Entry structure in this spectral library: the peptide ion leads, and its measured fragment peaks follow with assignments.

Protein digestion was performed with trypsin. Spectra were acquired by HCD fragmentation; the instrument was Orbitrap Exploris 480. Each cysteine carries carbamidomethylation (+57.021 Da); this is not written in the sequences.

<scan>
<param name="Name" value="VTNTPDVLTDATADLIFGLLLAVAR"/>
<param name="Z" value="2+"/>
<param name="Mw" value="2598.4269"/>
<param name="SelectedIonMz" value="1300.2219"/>
<mzs>175.119 188.103 201.123 213.086 216.098 228.967 246.156 297.156 312.155 315.167 317.144 345.224 371.193 388.220 398.201 413.203 416.216 416.279 425.241 498.215 508.274 526.288 529.350 569.252 610.282 611.269 623.304 628.294 641.314 642.437 709.353 710.343 712.354 727.361 795.401 812.540 823.429 959.606 1072.690 1073.694 1084.116 1185.774 1186.776 1371.840 1372.837 1472.884 1473.886 1543.916 1544.926 1658.964 1659.952 1660.932 1684.938 1760.030 1760.999 1761.975 1762.947 1873.110 1874.114 1876.052 1973.160 2088.179 2184.298 2185.271</mzs>
<intensities>13.4 9.2 10.5 17.9 20.8 6.8 13.4 12.3 33.9 9.2 7.8 11.2 7.6 5.4 5.8 6.0 16.3 12.3 12.4 7.5 6.4 7.6 12.7 7.3 8.2 7.9 7.6 6.6 9.9 13.9 14.3 14.5 5.8 7.5 5.7 18.1 8.6 35.4 18.3 18.6 5.3 20.7 26.2 22.7 37.8 24.2 42.9 20.8 44.8 20.6 50.6 23.0 5.8 38.5 100.0 46.0 10.4 24.5 73.2 8.4 11.3 7.6 8.8 45.5</intensities>
<assignment>"y1" "" "b2" "" "" "" "y2" "b3-H2O" "int(PDV)" "b3" "int(TNT)" "y3" "" "a4" "b4-H2O" "int(TPDV)" "b4" "" "int(PDVL)" "" "" "int(PDVLT)" "y5" "" "b6-H2O" "b6-NH3" "" "b6" "int(PDVLTD)" "y6" "b7-H2O" "b7-NH3" "" "b7" "" "y8" "b8-NH3" "y9" "y10" "y10 iso1" "y21-NH3 2+" "y11" "y11 iso1" "y13" "y13 iso1" "y14" "y14 iso1" "y15" "" "y16" "" "" "" "" "" "" "" "y18" "" "" "" "" "" ""</assignment>
</scan>
Confidence: 0.99

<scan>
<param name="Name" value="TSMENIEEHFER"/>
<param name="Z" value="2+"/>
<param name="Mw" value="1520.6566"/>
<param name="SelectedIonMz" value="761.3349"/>
<mzs>129.102 136.076 143.082 143.118 147.113 161.092 171.077 171.113 175.119 189.087 191.085 200.140 204.134 218.150 219.079 228.970 233.095 237.124 244.093 261.090 288.203 302.117 304.161 312.155 320.127 322.155 330.167 333.179 374.241 375.134 432.247 444.227 445.217 446.279 449.171 451.229 516.320 517.319 530.318 537.256 546.182 558.317 563.214 563.333 588.289 592.770 601.776 667.292 710.813 717.331 743.402 752.327 828.361 846.374 856.359 959.456 1046.455 1056.472 1073.500 1184.524 1185.517 1202.544 1213.526 1333.589</mzs>
<intensities>20.0 7.9 10.7 8.8 10.5 22.7 9.8 7.6 33.3 30.2 9.0 7.4 9.0 13.1 6.2 6.7 6.8 16.4 8.3 17.0 14.3 22.9 9.9 13.2 6.0 5.9 7.7 16.3 8.4 13.0 9.4 10.5 11.0 8.5 9.0 18.8 5.8 12.3 7.5 10.1 7.2 6.2 8.6 7.4 40.7 7.6 7.5 13.3 9.4 40.5 26.4 6.3 8.5 100.0 8.2 43.2 9.4 10.8 65.3 10.4 10.9 50.8 5.9 23.0</intensities>
<assignment>"" "" "" "" "" "a2" "b2-H2O" "" "y1" "b2" "int(SM-CO)" "" "" "" "int(SM)" "" "int(ME-CO)" "" "int(EN)" "int(ME)" "" "b3-H2O" "y2" "" "b3" "" "" "" "" "int(MEN)" "" "" "" "" "b4" "y3" "" "" "" "y8 2+" "b5-NH3" "" "b5" "" "y4" "y9-H2O 2+" "y9 2+" "y10 2+" "y11 2+" "y5" "" "parent-H2O 2+" "y6-H2O" "y6" "" "y7" "" "y8-NH3" "y8" "y9-H2O" "y9-NH3" "y9" "" "y10"</assignment>
</scan>
Confidence: 0.99

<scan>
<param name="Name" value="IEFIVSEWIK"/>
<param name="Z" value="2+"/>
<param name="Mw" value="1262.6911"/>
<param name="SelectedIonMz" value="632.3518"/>
<mzs>120.081 129.102 130.086 136.076 143.118 147.113 159.092 171.114 175.091 185.165 187.107 197.129 201.123 213.161 215.139 228.134 228.973 231.114 233.165 243.134 249.124 260.197 261.160 272.176 277.118 298.143 300.171 316.150 360.230 372.192 390.202 403.161 411.224 429.238 446.277 459.221 471.260 474.231 475.290 489.266 502.227 516.242 557.312 558.295 575.318 576.302 587.315 597.302 615.314 644.356 645.299 662.351 678.379 734.386 744.375 761.419 762.413 791.472 874.505 875.494 922.505 1021.570 1132.597 1150.614</mzs>
<intensities>32.1 6.0 5.9 4.7 5.8 12.5 10.4 3.0 2.5 3.1 2.1 2.7 2.8 2.1 80.3 4.2 15.4 1.9 28.1 100.0 4.3 8.8 12.2 4.2 6.4 5.2 3.5 4.3 3.1 3.3 29.4 16.7 2.2 3.3 19.4 2.8 2.5 5.0 2.8 2.3 8.0 6.3 2.4 5.1 9.4 6.5 4.7 2.5 6.7 1.9 2.5 36.2 2.0 3.1 3.2 65.3 20.1 2.8 28.1 10.1 2.5 52.8 3.4 17.2</intensities>
<assignment>"immonium F" "y1-H2O" "y1-NH3" "" "" "y1" "immonium W" "" "" "int(IV-CO)" "int(VS)" "" "" "int(IV)" "a2" "" "" "" "int(FI-CO)" "b2" "int(EF-CO)" "y2" "int(FI)" "int(WI-CO)" "int(EF)" "" "int(WI)" "int(VSE)" "int(FIV)" "b3-H2O" "b3" "int(SEW)" "" "y7-NH3 2+" "y3" "" "" "" "" "" "int(VSEW)" "int(SEWI)" "y4-H2O" "y4-NH3" "y4" "" "" "" "" "" "" "y5" "" "" "" "y6" "" "" "y7" "" "" "y8" "y9-H2O" "y9"</assignment>
</scan>
Confidence: 0.99

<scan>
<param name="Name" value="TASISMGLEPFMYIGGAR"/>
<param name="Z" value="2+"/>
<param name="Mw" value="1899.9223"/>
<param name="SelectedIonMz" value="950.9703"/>
<mzs>120.081 129.102 136.076 145.097 157.097 157.134 173.092 173.128 175.119 185.129 185.164 187.072 201.123 204.135 213.159 215.139 228.993 242.113 258.109 260.124 270.144 271.147 276.102 288.163 316.167 343.161 355.199 360.199 415.236 424.219 442.233 460.271 473.283 528.318 599.361 630.295 636.345 692.399 720.418 767.386 885.559 899.493 987.587 994.486 1011.507 1064.547 1067.591 1069.602 1100.677 1111.617 1122.533 1140.549 1201.691 1228.726 1253.636 1287.726 1293.663 1310.656 1329.777 1382.792 1383.789 1441.696 1485.808 1528.731</mzs>
<intensities>5.6 18.5 8.5 9.2 4.6 3.6 12.7 5.5 8.3 10.2 4.3 6.1 6.4 4.6 4.7 5.2 5.4 19.3 4.2 15.6 5.0 5.2 3.7 5.7 12.9 4.5 5.8 10.4 4.9 5.6 3.4 3.5 6.8 7.7 5.0 3.5 8.2 4.8 5.5 4.7 4.2 8.5 20.6 4.0 100.0 7.2 4.3 3.9 5.4 4.2 3.9 38.5 3.5 6.9 15.2 3.4 3.5 58.3 6.2 5.9 10.9 27.2 23.9 31.1</intensities>
<assignment>"immonium F" "" "immonium Y" "a2" "" "" "b2" "int(SI-CO)" "y1" "" "" "" "int(SI)" "" "" "" "" "b3-H2O" "" "b3" "" "" "int(SMG)" "" "" "" "b4-H2O" "y4" "" "" "b5-H2O" "" "y5" "" "" "b7-H2O" "y6" "" "" "y7" "" "" "" "y9-NH3" "y9" "" "" "" "" "" "y10-H2O" "y10" "" "" "y11" "" "" "y12" "" "" "" "y13" "" "y14"</assignment>
</scan>
Confidence: 0.99

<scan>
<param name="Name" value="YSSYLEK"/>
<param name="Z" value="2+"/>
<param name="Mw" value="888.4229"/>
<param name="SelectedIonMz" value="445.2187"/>
<mzs>129.102 130.086 136.076 147.044 147.113 157.134 175.119 178.086 186.123 197.128 197.164 211.145 215.114 215.138 223.108 225.125 228.972 233.093 233.129 240.134 242.187 243.134 251.102 258.145 261.123 263.107 265.119 276.155 293.111 305.162 320.124 320.162 322.189 338.135 340.187 364.189 374.208 380.716 389.234 402.247 405.249 410.217 428.227 451.221 468.279 486.292 488.340 503.247 531.288 544.151 552.301 595.287 596.287 599.424 631.345 639.337 646.315 649.356 707.321 708.348 724.336 725.328 726.367 777.454</mzs>
<intensities>67.9 5.3 100.0 3.1 8.8 1.6 7.4 3.5 1.4 5.1 1.2 2.5 1.6 5.1 11.5 1.2 4.6 1.1 1.9 3.1 3.7 2.5 6.0 7.2 3.4 1.2 7.9 11.5 2.2 1.8 4.0 3.1 10.1 5.1 5.6 1.2 2.9 4.7 14.7 2.6 4.9 1.4 4.2 1.5 1.6 27.4 1.4 4.3 1.9 1.3 3.1 5.1 10.3 1.2 6.1 6.6 5.0 36.4 2.2 1.5 1.7 8.1 16.2 12.0</intensities>
<assignment>"y1-H2O" "y1-NH3" "immonium Y" "" "y1" "" "" "" "" "" "" "" "" "int(LE-CO)" "a2" "int(LE-H2O)" "" "b2-H2O" "" "" "" "int(LE)" "b2" "y2-H2O" "" "" "" "y2" "" "" "b3-H2O" "" "" "b3" "" "int(SYL)" "" "" "y3" "" "" "" "" "int(SSYL)" "" "" "" "" "" "" "y4" "" "" "" "" "y5" "" "" "" "y6-H2O" "" "b6-H2O" "y6" ""</assignment>
</scan>
Confidence: 0.99

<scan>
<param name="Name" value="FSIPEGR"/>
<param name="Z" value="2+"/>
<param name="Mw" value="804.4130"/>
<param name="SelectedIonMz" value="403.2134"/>
<mzs>120.081 129.102 130.086 136.076 141.102 143.118 147.113 158.093 159.093 159.113 162.092 169.134 173.129 175.119 183.113 187.109 187.144 199.109 199.181 200.139 201.123 207.113 215.139 217.097 217.138 227.102 228.980 229.622 232.140 235.107 242.187 243.135 245.077 260.197 288.203 319.162 330.174 333.204 358.161 361.181 375.223 418.230 440.221 441.208 445.192 446.194 450.281 458.235 487.259 504.266 505.270 571.319 576.313 577.315 590.315 617.349 618.355 648.377 650.362 658.351 687.381 704.382 705.387 765.391</mzs>
<intensities>61.0 16.7 5.9 8.0 2.0 2.1 18.4 2.4 2.4 16.7 4.8 2.9 17.0 12.6 2.7 10.4 21.6 4.4 4.0 5.0 14.7 19.0 3.8 9.2 3.6 6.3 5.6 16.4 23.7 19.0 2.3 2.7 3.7 22.2 3.7 4.7 2.7 2.7 9.0 4.3 5.1 2.8 4.3 8.5 8.3 11.0 2.1 100.0 3.1 6.9 7.9 16.7 2.1 4.6 9.1 3.9 14.4 3.2 2.8 22.8 2.5 7.5 48.0 2.5</intensities>
<assignment>"immonium F" "" "" "" "" "" "" "y1-NH3" "" "" "" "" "int(SI-CO)" "y1" "int(SI-H2O)" "" "" "int(PE-CO)" "" "" "int(SI)" "a2" "" "b2-H2O" "" "int(PE)" "" "y4 2+" "y2" "b2" "" "" "" "" "" "" "" "" "" "y3" "" "" "y4-H2O" "y4-NH3" "" "" "" "y4" "" "" "" "y5" "" "" "" "" "" "" "" "y6" "" "" "" ""</assignment>
</scan>
Confidence: 0.99